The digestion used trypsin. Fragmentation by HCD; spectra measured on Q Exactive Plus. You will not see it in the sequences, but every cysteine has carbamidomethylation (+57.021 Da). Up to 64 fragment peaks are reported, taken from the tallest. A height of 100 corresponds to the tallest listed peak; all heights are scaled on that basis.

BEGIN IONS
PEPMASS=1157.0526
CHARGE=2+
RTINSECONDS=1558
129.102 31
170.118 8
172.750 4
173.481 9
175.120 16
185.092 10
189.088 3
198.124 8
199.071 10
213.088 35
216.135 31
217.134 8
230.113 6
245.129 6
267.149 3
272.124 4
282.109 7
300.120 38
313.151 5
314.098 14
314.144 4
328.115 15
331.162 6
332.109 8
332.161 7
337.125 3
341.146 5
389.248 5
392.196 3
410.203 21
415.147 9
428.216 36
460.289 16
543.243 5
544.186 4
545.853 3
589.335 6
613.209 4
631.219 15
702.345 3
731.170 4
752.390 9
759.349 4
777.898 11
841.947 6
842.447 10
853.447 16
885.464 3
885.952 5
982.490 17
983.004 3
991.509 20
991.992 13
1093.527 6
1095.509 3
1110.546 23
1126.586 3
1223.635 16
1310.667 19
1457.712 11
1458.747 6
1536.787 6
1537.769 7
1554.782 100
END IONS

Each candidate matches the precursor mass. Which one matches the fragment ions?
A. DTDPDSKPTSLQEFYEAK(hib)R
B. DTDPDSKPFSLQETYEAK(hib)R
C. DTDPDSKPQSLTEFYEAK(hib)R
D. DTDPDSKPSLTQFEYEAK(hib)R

B, DTDPDSKPFSLQETYEAK(hib)R.

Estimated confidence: very likely, 90%
Ions assigned:
ion	m/z
y1	175.120
internal DP-CO	185.092
a2	189.088
internal SK-H2O	198.124
b2-H2O	199.071
internal DP	213.088
internal SK	216.135
internal PF-CO	217.134
internal PF	245.129
internal PDS-H2O	282.109
internal PDS	300.120
internal DSK-H2O	313.151
b3-H2O	314.098
internal DPD	328.115
internal DSK	331.162
b3	332.109
internal PFS	332.161
y2	389.248
internal DPDS	415.147
internal PDSK	428.216
y3	460.289
b5	544.186
y4	589.335
b6-H2O	613.209
b6	631.219
internal PFSLQE	702.345
y5	752.390
y12^2+	777.898
y13^2+	841.947
y13^2+ isotope	842.447
y6	853.447
y14^2+	885.464
y7	982.490
y16^2+	991.509
y8-NH3	1093.527
y8	1110.546
y9	1223.635
y10	1310.667
y11	1457.712
y12-H2O	1536.787
y12-NH3	1537.769
y12	1554.782